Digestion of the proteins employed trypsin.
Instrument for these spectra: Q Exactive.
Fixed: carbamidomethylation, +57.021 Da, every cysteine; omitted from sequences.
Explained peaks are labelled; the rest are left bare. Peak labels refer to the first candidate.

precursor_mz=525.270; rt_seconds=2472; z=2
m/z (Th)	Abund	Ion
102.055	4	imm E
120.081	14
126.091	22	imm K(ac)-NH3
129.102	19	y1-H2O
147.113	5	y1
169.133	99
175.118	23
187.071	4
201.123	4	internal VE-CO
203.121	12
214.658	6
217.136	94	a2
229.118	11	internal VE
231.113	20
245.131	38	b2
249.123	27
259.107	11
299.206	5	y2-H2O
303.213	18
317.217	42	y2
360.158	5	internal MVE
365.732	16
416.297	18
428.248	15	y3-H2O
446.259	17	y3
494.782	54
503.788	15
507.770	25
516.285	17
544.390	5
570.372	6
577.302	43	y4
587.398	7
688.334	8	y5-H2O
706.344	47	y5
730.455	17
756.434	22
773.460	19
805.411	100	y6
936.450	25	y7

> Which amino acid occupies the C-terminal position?
K = lysine.

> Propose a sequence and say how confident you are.
1) LMVEMEK[+42.0106]K (0.98)

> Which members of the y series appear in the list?
y1, y2, y3, y4, y5, y6 and y7.